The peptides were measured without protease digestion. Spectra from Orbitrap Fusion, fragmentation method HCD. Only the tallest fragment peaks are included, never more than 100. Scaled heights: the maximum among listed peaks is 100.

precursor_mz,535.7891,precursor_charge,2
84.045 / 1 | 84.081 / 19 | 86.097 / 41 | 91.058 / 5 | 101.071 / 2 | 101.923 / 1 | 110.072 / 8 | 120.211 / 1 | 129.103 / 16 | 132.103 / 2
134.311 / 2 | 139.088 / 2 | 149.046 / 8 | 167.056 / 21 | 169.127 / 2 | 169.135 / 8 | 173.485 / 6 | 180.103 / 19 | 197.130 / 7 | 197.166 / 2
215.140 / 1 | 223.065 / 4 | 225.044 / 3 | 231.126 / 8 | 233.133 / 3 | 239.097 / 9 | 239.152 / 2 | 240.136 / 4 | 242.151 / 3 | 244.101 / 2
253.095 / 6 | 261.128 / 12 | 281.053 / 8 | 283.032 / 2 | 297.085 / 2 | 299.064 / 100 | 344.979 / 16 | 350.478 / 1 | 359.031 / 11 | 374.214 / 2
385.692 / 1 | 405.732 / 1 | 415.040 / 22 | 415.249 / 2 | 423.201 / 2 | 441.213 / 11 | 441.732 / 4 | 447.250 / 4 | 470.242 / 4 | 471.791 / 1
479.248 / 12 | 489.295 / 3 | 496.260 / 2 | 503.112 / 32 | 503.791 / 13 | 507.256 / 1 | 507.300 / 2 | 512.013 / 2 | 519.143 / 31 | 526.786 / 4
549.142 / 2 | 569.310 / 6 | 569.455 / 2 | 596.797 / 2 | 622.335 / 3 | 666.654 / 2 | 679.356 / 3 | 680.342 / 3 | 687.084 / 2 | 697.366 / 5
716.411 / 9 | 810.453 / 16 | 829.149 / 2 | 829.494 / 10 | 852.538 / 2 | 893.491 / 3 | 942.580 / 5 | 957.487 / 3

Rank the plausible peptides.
{"IM[+15.9949]IQKHDGI": "99%"}

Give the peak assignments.
* 84.045 = imm Q-NH3
* 84.081 = imm K-NH3
* 86.097 = imm L/I
* 101.071 = imm Q
* 110.072 = imm H
* 132.103 = y1
* 197.130 = b2-CH4SO
* 233.133 = a2
* 261.128 = b2
* 374.214 = b3
* 405.732 = y7²⁺
* 423.201 = y4-H2O
* 441.213 = y4
* 441.732 = b7²⁺
* 447.250 = y8-CH4SO²⁺
* 470.242 = b8²⁺
* 479.248 = y8²⁺
* 503.791 = parent-CH4SO²⁺
* 526.786 = parent-H2O²⁺
* 569.310 = y5
* 679.356 = y6-H2O
* 680.342 = y6-NH3
* 697.366 = y6
* 810.453 = y7
* 893.491 = y8-CH4SO
* 957.487 = y8

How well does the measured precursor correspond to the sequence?
The calculated m/z comes out at 535.7868, for an error of +4.3 ppm.

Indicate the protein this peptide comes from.
Ragulator complex protein LAMTOR5 (LAMTOR5, O43504), residues 74 to 82.

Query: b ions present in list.
b2, b3, b7 and b8.

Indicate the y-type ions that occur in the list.
y1, y4, y5, y6, y7 and y8.